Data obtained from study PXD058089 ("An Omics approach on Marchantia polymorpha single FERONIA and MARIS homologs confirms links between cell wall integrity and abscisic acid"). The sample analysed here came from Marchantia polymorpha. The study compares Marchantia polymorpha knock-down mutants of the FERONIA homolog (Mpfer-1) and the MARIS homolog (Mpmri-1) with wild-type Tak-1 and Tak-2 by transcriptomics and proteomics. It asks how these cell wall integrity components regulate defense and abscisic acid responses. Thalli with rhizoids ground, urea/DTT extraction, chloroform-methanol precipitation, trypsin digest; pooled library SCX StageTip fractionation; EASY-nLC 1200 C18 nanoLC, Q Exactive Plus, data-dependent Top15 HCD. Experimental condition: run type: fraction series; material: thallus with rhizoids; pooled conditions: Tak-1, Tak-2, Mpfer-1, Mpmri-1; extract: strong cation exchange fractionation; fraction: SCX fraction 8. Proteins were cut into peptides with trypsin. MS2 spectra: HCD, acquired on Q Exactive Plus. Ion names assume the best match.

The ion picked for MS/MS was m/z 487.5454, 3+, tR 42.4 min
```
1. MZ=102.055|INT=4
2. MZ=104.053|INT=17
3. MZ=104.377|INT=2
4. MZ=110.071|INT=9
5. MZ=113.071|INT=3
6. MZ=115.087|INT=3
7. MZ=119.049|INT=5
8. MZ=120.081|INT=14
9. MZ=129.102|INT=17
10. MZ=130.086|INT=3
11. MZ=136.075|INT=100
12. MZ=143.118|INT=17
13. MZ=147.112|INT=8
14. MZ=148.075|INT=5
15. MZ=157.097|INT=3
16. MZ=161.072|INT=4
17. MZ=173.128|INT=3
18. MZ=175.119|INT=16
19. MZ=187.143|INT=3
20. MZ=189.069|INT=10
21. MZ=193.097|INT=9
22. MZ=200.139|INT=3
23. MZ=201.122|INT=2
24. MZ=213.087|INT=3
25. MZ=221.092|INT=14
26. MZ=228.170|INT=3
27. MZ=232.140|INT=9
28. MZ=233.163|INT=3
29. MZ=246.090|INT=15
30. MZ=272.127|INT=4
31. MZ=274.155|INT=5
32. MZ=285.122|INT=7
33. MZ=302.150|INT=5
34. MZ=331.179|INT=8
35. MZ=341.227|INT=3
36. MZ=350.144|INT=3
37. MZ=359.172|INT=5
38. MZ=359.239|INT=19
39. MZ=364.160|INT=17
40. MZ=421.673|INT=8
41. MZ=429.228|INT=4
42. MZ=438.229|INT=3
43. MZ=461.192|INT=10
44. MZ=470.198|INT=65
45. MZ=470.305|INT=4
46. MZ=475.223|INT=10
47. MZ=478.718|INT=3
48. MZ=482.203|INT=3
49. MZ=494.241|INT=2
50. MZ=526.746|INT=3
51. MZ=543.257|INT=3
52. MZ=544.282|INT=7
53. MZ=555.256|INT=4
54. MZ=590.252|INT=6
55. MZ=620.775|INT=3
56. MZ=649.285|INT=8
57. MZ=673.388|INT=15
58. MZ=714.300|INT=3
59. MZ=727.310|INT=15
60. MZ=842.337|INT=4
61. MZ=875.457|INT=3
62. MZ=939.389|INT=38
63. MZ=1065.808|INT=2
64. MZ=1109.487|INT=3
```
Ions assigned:
y1 +R: 175.119
y2 +G: 232.140
y4 +NE: 475.223
y5 +D: 590.252
y6 +H: 727.310
y6²⁺: 364.160
y7 +D: 842.337
y7²⁺: 421.673
y8 +P: 939.389
y8²⁺: 470.198
y9²⁺ +I: 526.746
y10 +G: 1109.487
y10²⁺: 555.256
y11²⁺ +M: 620.775
y12²⁺ +G: 649.285
b2 +YG: 221.092
y8-H2O²⁺: 461.192
a2: 193.097
internal GM: 189.069
internal PD: 213.087
internal GMG: 246.090
internal PDH: 350.144
internal GMGI: 359.172
Imm-E: 102.055
Imm-M: 104.053
Imm-H: 110.071
Imm-Y: 136.075
Best candidate: YGMGIPDHDNEGR
ID confidence: confident
Elemental formula: C60H89N19O22S
Intensity explained: 66%
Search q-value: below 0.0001